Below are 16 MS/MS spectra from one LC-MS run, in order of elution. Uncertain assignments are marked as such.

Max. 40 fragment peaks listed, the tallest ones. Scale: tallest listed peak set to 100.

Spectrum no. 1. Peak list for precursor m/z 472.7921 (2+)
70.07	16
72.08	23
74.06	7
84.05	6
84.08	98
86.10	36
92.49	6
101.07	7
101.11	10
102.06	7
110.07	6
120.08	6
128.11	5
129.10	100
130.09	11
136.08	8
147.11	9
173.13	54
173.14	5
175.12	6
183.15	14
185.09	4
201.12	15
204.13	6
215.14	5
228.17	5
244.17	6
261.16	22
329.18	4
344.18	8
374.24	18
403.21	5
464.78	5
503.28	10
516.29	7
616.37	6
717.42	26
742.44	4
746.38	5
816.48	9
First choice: KVTLELGGK
Match confidence: 0.99
Assigned peaks:
70.07	16	?
72.08	23	imm. V
74.06	7	imm. T
84.05	6	imm. E-H2O
84.08	98	imm. K-NH3
86.10	36	imm. L/I
92.49	6	?
101.07	7	?
101.11	10	a1
102.06	7	imm. E
110.07	6	?
120.08	6	?
128.11	5	?
129.10	100	y1-H2O
130.09	11	y1-NH3
136.08	8	?
147.11	9	y1
173.13	54	?
173.14	5	?
175.12	6	?
183.15	14	?
185.09	4	?
201.12	15	?
204.13	6	y2
215.14	5	?
228.17	5	b2
244.17	6	?
261.16	22	y3
329.18	4	?
344.18	8	TLE internal
374.24	18	y4
403.21	5	?
464.78	5	?
503.28	10	y5
516.29	7	?
616.37	6	y6
717.42	26	y7
742.44	4	?
746.38	5	?
816.48	9	y8

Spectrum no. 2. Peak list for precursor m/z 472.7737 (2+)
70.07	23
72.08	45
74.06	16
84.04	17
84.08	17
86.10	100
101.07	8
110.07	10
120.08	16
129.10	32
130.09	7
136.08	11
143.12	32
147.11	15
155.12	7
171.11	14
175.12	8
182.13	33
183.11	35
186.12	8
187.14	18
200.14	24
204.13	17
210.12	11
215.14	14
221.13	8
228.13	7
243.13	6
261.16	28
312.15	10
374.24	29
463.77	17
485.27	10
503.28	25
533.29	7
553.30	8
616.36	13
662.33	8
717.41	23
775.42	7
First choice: QVTLELGGK
Match confidence: 0.99
Assigned peaks:
70.07	23	?
72.08	45	imm. V
74.06	16	imm. T
84.04	17	imm. E-H2O
84.08	17	imm. K-NH3
86.10	100	imm. L/I
101.07	8	a1
110.07	10	?
120.08	16	?
129.10	32	y1-H2O
130.09	7	y1-NH3
136.08	11	?
143.12	32	LG-CO internal
147.11	15	y1
155.12	7	?
171.11	14	LG internal
175.12	8	?
182.13	33	?
183.11	35	?
186.12	8	y2-H2O
187.14	18	TL-CO internal
200.14	24	a2
204.13	17	y2
210.12	11	b2-H2O
215.14	14	TL internal
221.13	8	?
228.13	7	b2
243.13	6	LE internal
261.16	28	y3
312.15	10	b3-NH3
374.24	29	y4
463.77	17	precursor-H2O²⁺
485.27	10	y5-H2O
503.28	25	y5
533.29	7	?
553.30	8	b5-H2O
616.36	13	y6
662.33	8	?
717.41	23	y7
775.42	7	?

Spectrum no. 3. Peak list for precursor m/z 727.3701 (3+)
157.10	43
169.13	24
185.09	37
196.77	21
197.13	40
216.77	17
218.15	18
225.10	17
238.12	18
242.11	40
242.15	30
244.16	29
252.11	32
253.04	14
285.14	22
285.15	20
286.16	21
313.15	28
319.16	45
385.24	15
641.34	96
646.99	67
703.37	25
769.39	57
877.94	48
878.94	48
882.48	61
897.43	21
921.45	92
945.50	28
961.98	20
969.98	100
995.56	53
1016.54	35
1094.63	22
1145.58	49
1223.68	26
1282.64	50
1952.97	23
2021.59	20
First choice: AAVPSGASTGVHEALELRDGDK
Match confidence: 0.90
Assigned peaks:
157.10	43	GV internal
169.13	24	VP-CO internal
185.09	37	PS internal
196.77	21	?
197.13	40	VP internal
216.77	17	?
218.15	18	?
225.10	17	?
238.12	18	?
242.11	40	PSG internal
242.15	30	b3
244.16	29	?
252.11	32	?
253.04	14	?
285.14	22	?
285.15	20	?
286.16	21	?
313.15	28	PSGA internal
319.16	45	y3
385.24	15	?
641.34	96	?
646.99	67	y19³⁺
703.37	25	y6
769.39	57	?
877.94	48	y17²⁺
878.94	48	?
882.48	61	?
897.43	21	?
921.45	92	y18²⁺
945.50	28	y8
961.98	20	?
969.98	100	y19²⁺
995.56	53	?
1016.54	35	y9
1094.63	22	?
1145.58	49	y10
1223.68	26	?
1282.64	50	y11
1952.97	23	?
2021.59	20	?

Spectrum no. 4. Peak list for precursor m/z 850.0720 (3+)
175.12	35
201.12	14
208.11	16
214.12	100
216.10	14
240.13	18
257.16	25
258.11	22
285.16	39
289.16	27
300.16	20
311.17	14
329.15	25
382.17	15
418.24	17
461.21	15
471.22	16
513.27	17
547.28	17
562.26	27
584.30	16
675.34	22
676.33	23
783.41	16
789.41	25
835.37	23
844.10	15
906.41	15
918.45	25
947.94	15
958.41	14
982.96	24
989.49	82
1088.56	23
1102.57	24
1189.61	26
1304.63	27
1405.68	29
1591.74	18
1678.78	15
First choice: AAAAADLANTSGETDTVAEIEEKDR
Match confidence: 0.99
Assigned peaks:
175.12	35	y1
201.12	14	TV internal
208.11	16	?
214.12	100	b3
216.10	14	NT internal
240.13	18	?
257.16	25	a4
258.11	22	AAD internal
285.16	39	b4
289.16	27	?
300.16	20	ADL internal
311.17	14	?
329.15	25	AAAD internal
382.17	15	?
418.24	17	y3
461.21	15	?
471.22	16	b6
513.27	17	?
547.28	17	y4
562.26	27	?
584.30	16	b7
675.34	22	?
676.33	23	y5
783.41	16	?
789.41	25	y6
835.37	23	?
844.10	15	?
906.41	15	?
918.45	25	y7
947.94	15	?
958.41	14	?
982.96	24	y18²⁺
989.49	82	y8
1088.56	23	y9
1102.57	24	?
1189.61	26	y10
1304.63	27	y11
1405.68	29	y12
1591.74	18	y14
1678.78	15	y15

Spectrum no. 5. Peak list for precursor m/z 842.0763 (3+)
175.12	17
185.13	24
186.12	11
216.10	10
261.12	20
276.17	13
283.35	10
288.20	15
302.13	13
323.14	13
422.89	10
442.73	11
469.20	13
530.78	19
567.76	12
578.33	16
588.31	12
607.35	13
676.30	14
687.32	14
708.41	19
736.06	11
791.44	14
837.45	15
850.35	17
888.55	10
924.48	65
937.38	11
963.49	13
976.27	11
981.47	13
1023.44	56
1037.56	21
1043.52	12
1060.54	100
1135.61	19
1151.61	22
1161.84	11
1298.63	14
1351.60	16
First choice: SVEMHHESLTEALPGDNVGFNIK
Match confidence: 0.90
Assigned peaks:
175.12	17	?
185.13	24	?
186.12	11	?
216.10	10	?
261.12	20	?
276.17	13	?
283.35	10	?
288.20	15	?
302.13	13	TEA internal
323.14	13	?
422.89	10	?
442.73	11	?
469.20	13	b8²⁺
530.78	19	y10²⁺
567.76	12	?
578.33	16	y5
588.31	12	?
607.35	13	?
676.30	14	b12²⁺
687.32	14	?
708.41	19	?
736.06	11	?
791.44	14	y7
837.45	15	?
850.35	17	b7
888.55	10	?
924.48	65	?
937.38	11	b8
963.49	13	y9
976.27	11	?
981.47	13	?
1023.44	56	?
1037.56	21	?
1043.52	12	y10-NH3
1060.54	100	y10
1135.61	19	?
1151.61	22	?
1161.84	11	?
1298.63	14	?
1351.60	16	b12

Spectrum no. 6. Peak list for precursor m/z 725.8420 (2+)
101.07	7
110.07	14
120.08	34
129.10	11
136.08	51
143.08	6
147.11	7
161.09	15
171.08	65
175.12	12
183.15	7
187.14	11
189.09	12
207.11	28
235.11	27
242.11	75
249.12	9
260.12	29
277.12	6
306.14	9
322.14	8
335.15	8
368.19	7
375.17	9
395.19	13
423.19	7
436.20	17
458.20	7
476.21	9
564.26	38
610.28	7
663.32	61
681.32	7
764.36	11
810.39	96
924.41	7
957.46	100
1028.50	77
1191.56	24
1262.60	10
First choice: TSAYAFFVQTC[+57.0215]R
Match confidence: 0.99
Assigned peaks:
101.07	7	imm. Q
110.07	14	?
120.08	34	imm. F
129.10	11	?
136.08	51	imm. Y
143.08	6	?
147.11	7	?
161.09	15	a2
171.08	65	b2-H2O
175.12	12	y1
183.15	7	?
187.14	11	?
189.09	12	b2
207.11	28	AY-CO internal
235.11	27	AY internal
242.11	75	b3-H2O
249.12	9	?
260.12	29	b3
277.12	6	?
306.14	9	AYA internal
322.14	8	SAY internal
335.15	8	y2
368.19	7	?
375.17	9	?
395.19	13	a4
423.19	7	b4
436.20	17	y3
458.20	7	?
476.21	9	b5-H2O
564.26	38	y4
610.28	7	?
663.32	61	y5
681.32	7	?
764.36	11	?
810.39	96	y6
924.41	7	?
957.46	100	y7
1028.50	77	y8
1191.56	24	y9
1262.60	10	y10

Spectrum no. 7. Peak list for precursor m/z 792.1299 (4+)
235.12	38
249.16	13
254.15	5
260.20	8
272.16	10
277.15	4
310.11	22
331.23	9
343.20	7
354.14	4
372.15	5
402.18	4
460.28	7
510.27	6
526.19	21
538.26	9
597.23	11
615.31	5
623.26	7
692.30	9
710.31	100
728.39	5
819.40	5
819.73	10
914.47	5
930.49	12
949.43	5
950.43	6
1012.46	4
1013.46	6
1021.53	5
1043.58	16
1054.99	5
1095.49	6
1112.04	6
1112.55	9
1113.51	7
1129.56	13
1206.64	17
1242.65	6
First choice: LASEHGDPHLC[+57.0215]DFLETHYLNEQVEAIK
Match confidence: 0.90
Assigned peaks:
235.12	38	PH internal
249.16	13	YL-CO internal
254.15	5	b3-H2O
260.20	8	y2
272.16	10	b3
277.15	4	YL internal
310.11	22	HGD internal
331.23	9	y3
343.20	7	?
354.14	4	SEH internal
372.15	5	NEQ internal
402.18	4	THY internal
460.28	7	y4
510.27	6	a5
526.19	21	?
538.26	9	b5
597.23	11	?
615.31	5	?
623.26	7	PHLC[+57.0215]D internal
692.30	9	b7-H2O
710.31	100	b7
728.39	5	?
819.40	5	y20³⁺
819.73	10	y20³⁺+i
914.47	5	?
930.49	12	y8
949.43	5	?
950.43	6	?
1012.46	4	?
1013.46	6	?
1021.53	5	?
1043.58	16	y9
1054.99	5	y17²⁺
1095.49	6	?
1112.04	6	?
1112.55	9	?
1113.51	7	?
1129.56	13	?
1206.64	17	y10
1242.65	6	?

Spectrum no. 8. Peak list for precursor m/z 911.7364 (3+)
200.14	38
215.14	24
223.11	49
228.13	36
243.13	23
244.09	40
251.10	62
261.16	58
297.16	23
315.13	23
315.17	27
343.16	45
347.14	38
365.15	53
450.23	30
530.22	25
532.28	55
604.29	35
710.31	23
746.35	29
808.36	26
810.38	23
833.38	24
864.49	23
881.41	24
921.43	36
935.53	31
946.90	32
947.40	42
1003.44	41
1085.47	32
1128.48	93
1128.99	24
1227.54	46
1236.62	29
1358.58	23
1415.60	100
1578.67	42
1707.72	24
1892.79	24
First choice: YSNLSYIGEGAYGMVC[+57.0215]SAYDRDNK
Match confidence: 0.99
Assigned peaks:
200.14	38	NL-CO internal
215.14	24	?
223.11	49	a2
228.13	36	NL internal
243.13	23	?
244.09	40	GEG internal
251.10	62	b2
261.16	58	y2
297.16	23	SNL-H2O internal
315.13	23	GEGA internal
315.17	27	SNL internal
343.16	45	?
347.14	38	b3-H2O
365.15	53	b3
450.23	30	?
530.22	25	?
532.28	55	y4
604.29	35	?
710.31	23	b6-H2O
746.35	29	?
808.36	26	?
810.38	23	y6
833.38	24	?
864.49	23	?
881.41	24	y7
921.43	36	?
935.53	31	?
946.90	32	y17²⁺
947.40	42	y17²⁺+i
1003.44	41	y18²⁺
1085.47	32	?
1128.48	93	y9
1128.99	24	?
1227.54	46	y10
1236.62	29	?
1358.58	23	y11
1415.60	100	y12
1578.67	42	y13
1707.72	24	?
1892.79	24	y17

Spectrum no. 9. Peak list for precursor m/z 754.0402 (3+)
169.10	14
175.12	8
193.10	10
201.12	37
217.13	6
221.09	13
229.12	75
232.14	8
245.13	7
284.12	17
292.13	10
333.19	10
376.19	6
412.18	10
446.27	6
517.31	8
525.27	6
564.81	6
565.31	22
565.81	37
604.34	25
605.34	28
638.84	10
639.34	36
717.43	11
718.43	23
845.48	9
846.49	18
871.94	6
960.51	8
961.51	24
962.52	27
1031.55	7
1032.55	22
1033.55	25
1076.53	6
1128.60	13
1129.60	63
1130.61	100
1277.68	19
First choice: GYALNPVANFHLQNGATMWR
Match confidence: 0.60
Assigned peaks:
169.10	14	?
175.12	8	y1
193.10	10	a2
201.12	37	?
217.13	6	?
221.09	13	b2
229.12	75	?
232.14	8	?
245.13	7	?
284.12	17	?
292.13	10	b3
333.19	10	?
376.19	6	?
412.18	10	?
446.27	6	?
517.31	8	?
525.27	6	?
564.81	6	?
565.31	22	?
565.81	37	?
604.34	25	?
605.34	28	?
638.84	10	?
639.34	36	?
717.43	11	?
718.43	23	?
845.48	9	?
846.49	18	?
871.94	6	?
960.51	8	?
961.51	24	?
962.52	27	?
1031.55	7	?
1032.55	22	?
1033.55	25	?
1076.53	6	y9
1128.60	13	?
1129.60	63	?
1130.61	100	?
1277.68	19	?

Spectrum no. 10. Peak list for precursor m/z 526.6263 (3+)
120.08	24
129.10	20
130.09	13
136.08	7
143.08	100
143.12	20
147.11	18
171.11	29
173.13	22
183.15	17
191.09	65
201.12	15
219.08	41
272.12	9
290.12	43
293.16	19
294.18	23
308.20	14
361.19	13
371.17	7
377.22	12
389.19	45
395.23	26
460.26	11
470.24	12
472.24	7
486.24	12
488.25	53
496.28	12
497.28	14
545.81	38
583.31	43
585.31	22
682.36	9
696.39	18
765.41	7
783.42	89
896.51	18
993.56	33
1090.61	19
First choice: SMAVVPPISLSTTFK
Match confidence: 0.99
Assigned peaks:
120.08	24	imm. F
129.10	20	y1-H2O
130.09	13	y1-NH3
136.08	7	?
143.08	100	?
143.12	20	AV-CO internal
147.11	18	y1
171.11	29	AV internal
173.13	22	IS-CO internal
183.15	17	?
191.09	65	a2
201.12	15	IS internal
219.08	41	b2
272.12	9	?
290.12	43	b3
293.16	19	?
294.18	23	y2
308.20	14	PPI internal
361.19	13	a4
371.17	7	b4-H2O
377.22	12	y3-H2O
389.19	45	b4
395.23	26	y3
460.26	11	a5
470.24	12	b5-H2O
472.24	7	?
486.24	12	?
488.25	53	b5
496.28	12	y4
497.28	14	y9²⁺
545.81	38	y10²⁺
583.31	43	y5
585.31	22	b6
682.36	9	b7
696.39	18	y6
765.41	7	y7-H2O
783.42	89	y7
896.51	18	y8
993.56	33	y9
1090.61	19	y10

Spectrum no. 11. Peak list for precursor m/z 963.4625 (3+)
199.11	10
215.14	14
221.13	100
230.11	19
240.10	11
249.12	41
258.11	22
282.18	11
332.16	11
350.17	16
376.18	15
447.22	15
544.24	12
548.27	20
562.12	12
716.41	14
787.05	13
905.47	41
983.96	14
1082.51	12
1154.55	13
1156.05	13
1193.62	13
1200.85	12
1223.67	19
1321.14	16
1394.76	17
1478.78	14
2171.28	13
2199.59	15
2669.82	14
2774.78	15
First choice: TFTTQETITNAESARDWFLQTANDK
Match confidence: 0.90
Assigned peaks:
199.11	10	?
215.14	14	TI internal
221.13	100	a2
230.11	19	TQ internal
240.10	11	QE-H2O internal
249.12	41	b2
258.11	22	QE internal
282.18	11	?
332.16	11	b3-H2O
350.17	16	b3
376.18	15	y3
447.22	15	y4
544.24	12	?
548.27	20	y5
562.12	12	?
716.41	14	?
787.05	13	?
905.47	41	?
983.96	14	y17²⁺
1082.51	12	y19-NH3²⁺
1154.55	13	?
1156.05	13	?
1193.62	13	?
1200.85	12	?
1223.67	19	?
1321.14	16	?
1394.76	17	?
1478.78	14	?
2171.28	13	?
2199.59	15	?
2669.82	14	?
2774.78	15	?

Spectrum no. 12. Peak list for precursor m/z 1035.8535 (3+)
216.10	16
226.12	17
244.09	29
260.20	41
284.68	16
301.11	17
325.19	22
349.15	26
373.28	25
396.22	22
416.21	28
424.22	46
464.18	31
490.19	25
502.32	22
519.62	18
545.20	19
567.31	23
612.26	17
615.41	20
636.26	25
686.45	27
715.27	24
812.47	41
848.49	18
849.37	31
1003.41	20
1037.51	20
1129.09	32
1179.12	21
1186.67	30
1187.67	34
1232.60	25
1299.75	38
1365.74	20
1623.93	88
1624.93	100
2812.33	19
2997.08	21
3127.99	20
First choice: YGQDATNVGDEGGFAPNILENKEALELIK
Match confidence: 0.90
Assigned peaks:
216.10	16	TN internal
226.12	17	?
244.09	29	QD internal
260.20	41	y2
284.68	16	?
301.11	17	GQD internal
325.19	22	PNI internal
349.15	26	b3
373.28	25	y3
396.22	22	APNI internal
416.21	28	?
424.22	46	?
464.18	31	b4
490.19	25	?
502.32	22	y4
519.62	18	?
545.20	19	?
567.31	23	PNILE internal
612.26	17	?
615.41	20	y5
636.26	25	b6
686.45	27	y6
715.27	24	?
812.47	41	y14²⁺
848.49	18	?
849.37	31	b8
1003.41	20	b10-H2O
1037.51	20	?
1129.09	32	y21²⁺
1179.12	21	?
1186.67	30	y10
1187.67	34	y10+i
1232.60	25	?
1299.75	38	y11
1365.74	20	?
1623.93	88	y14
1624.93	100	y14+i
2812.33	19	?
2997.08	21	?
3127.99	20	?

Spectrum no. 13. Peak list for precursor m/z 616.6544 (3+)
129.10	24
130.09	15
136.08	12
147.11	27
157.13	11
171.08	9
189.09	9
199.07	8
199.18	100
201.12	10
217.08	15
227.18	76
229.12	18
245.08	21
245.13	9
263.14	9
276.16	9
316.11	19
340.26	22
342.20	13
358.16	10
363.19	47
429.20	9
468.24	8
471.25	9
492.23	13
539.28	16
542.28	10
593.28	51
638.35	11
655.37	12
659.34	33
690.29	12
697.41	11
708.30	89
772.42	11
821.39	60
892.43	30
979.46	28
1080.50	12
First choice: ILLLDEATSALDTESEK
Match confidence: 0.98
Assigned peaks:
129.10	24	y1-H2O
130.09	15	y1-NH3
136.08	12	?
147.11	27	y1
157.13	11	?
171.08	9	TS-H2O internal
189.09	9	TS internal
199.07	8	DT-H2O internal
199.18	100	a2
201.12	10	LD-CO internal
217.08	15	DT internal
227.18	76	b2
229.12	18	LD internal
245.08	21	DE internal
245.13	9	?
263.14	9	?
276.16	9	y2
316.11	19	DEA internal
340.26	22	b3
342.20	13	LLD internal
358.16	10	LDE internal
363.19	47	y3
429.20	9	LDEA internal
468.24	8	?
471.25	9	LLDE internal
492.23	13	y4
539.28	16	?
542.28	10	?
593.28	51	y5
638.35	11	?
655.37	12	?
659.34	33	?
690.29	12	y6-H2O
697.41	11	b6
708.30	89	y6
772.42	11	?
821.39	60	y7
892.43	30	y8
979.46	28	y9
1080.50	12	y10

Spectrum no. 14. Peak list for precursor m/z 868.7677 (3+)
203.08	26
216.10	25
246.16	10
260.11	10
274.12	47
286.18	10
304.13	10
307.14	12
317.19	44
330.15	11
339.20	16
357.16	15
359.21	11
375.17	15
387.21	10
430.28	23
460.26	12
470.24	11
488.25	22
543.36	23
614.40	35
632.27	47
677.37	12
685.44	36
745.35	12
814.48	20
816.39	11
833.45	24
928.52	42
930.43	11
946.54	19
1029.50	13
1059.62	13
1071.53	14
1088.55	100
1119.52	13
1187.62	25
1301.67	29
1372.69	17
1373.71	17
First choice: MAALTPGFSGADIANVC[+57.0215]NEAALIAAR
Match confidence: 0.99
Assigned peaks:
203.08	26	b2
216.10	25	SGA internal
246.16	10	y2
260.11	10	VC[+57.0215] internal
274.12	47	b3
286.18	10	ALT internal
304.13	10	?
307.14	12	?
317.19	44	y3
330.15	11	?
339.20	16	?
357.16	15	?
359.21	11	a4
375.17	15	?
387.21	10	b4
430.28	23	y4
460.26	12	a5
470.24	11	b5-H2O
488.25	22	b5
543.36	23	y5
614.40	35	y6
632.27	47	?
677.37	12	?
685.44	36	y7
745.35	12	?
814.48	20	y8
816.39	11	?
833.45	24	?
928.52	42	y9
930.43	11	?
946.54	19	?
1029.50	13	?
1059.62	13	?
1071.53	14	y10-NH3
1088.55	100	y10
1119.52	13	b12
1187.62	25	y11
1301.67	29	y12
1372.69	17	y13
1373.71	17	?

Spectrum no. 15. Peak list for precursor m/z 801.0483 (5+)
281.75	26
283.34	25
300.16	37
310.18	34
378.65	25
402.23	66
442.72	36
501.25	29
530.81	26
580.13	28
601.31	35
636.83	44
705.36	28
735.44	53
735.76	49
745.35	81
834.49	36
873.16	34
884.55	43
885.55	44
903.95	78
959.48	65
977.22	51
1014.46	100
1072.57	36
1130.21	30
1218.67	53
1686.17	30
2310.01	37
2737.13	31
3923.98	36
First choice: KEGNASGTTLLEALDAILPPARPTDKPLRLPLQDVYK
Match confidence: 0.60
Assigned peaks:
281.75	26	?
283.34	25	?
300.16	37	ALD internal
310.18	34	y2
378.65	25	?
402.23	66	?
442.72	36	?
501.25	29	?
530.81	26	?
580.13	28	?
601.31	35	b12²⁺
636.83	44	b13²⁺
705.36	28	?
735.44	53	y12²⁺
735.76	49	?
745.35	81	b8
834.49	36	y22³⁺
873.16	34	?
884.55	43	?
885.55	44	?
903.95	78	?
959.48	65	b10
977.22	51	y26³⁺
1014.46	100	?
1072.57	36	b11
1130.21	30	?
1218.67	53	?
1686.17	30	?
2310.01	37	?
2737.13	31	?
3923.98	36	?

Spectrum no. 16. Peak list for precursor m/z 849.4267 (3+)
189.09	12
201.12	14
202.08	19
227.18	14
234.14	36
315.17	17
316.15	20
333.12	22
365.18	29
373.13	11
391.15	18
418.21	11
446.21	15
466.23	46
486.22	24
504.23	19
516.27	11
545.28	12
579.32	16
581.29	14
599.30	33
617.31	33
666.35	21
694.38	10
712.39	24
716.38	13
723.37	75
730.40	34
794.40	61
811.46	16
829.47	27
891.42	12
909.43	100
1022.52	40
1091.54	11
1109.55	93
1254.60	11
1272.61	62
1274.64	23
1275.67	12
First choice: TSSDLLLVMSNLYSLDAGSLTMSK
Match confidence: 0.99
Assigned peaks:
189.09	12	b2
201.12	14	SL internal
202.08	19	SN internal
227.18	14	LL internal
234.14	36	y2
315.17	17	SNL internal
316.15	20	SDL internal
333.12	22	MSN internal
365.18	29	y3
373.13	11	b4-H2O
391.15	18	b4
418.21	11	?
446.21	15	MSNL internal
466.23	46	y4
486.22	24	b5-H2O
504.23	19	b5
516.27	11	?
545.28	12	?
579.32	16	y5
581.29	14	?
599.30	33	b6-H2O
617.31	33	b6
666.35	21	y6
694.38	10	?
712.39	24	b7-H2O
716.38	13	?
723.37	75	y7
730.40	34	b7
794.40	61	y8
811.46	16	b8-H2O
829.47	27	b8
891.42	12	y9-H2O
909.43	100	y9
1022.52	40	y10
1091.54	11	y11-H2O
1109.55	93	y11
1254.60	11	y12-H2O
1272.61	62	y12
1274.64	23	?
1275.67	12	?

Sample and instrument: The sample was sourced from Dicentrarchus labrax. Experimental condition: material: liver; time: 85 days of feeding. Digestion: trypsin. The instrument was Q Exactive.